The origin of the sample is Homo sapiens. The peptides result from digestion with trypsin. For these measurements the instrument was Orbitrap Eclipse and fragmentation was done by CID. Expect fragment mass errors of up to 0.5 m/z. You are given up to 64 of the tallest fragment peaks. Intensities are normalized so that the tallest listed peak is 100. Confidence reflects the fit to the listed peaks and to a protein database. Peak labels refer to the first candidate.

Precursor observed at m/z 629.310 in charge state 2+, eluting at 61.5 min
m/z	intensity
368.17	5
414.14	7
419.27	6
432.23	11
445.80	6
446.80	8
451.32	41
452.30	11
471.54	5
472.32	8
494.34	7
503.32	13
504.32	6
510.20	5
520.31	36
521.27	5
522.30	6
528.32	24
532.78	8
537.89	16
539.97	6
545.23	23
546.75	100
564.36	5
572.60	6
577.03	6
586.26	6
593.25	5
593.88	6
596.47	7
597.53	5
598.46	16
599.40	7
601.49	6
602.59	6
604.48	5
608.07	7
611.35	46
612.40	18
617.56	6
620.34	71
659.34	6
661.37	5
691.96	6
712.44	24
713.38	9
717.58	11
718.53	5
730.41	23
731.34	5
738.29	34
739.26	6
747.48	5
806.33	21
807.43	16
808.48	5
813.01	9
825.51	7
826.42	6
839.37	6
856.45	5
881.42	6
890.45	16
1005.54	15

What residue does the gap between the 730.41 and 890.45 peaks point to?
gap=160.04; residue=cysteine (C) with carbamidomethylation; residue mass=160.03

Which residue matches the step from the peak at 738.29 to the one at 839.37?
Gap of 101.08 observed, consistent with residue mass 101.05 for threonine (T).

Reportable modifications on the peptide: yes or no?
Yes (a TMTpro tag on the N-terminus and carbamidomethylation on C5).

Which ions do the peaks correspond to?
368.17 y3
419.27 b1
503.32 b2-NH3
504.32 b2-NH3 13C
510.20 y4-H2O
520.31 b2
521.27 b2 13C
528.32 y4
620.34 p-H2O^2+
712.44 b4-H2O
730.41 b4
731.34 b4 13C
738.29 y6
739.26 y6 13C
839.37 y7
890.45 b5
1005.54 b6

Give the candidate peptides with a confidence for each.
[TMTpro]-NTPLC[Carbamidomethyl]DSF
P(correct): 0.99

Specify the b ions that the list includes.
b1, b2, b4, b5 and b6.

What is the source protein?
Fatty acid CoA ligase Acsl3 (ACSL3, O95573), residues 425 to 432.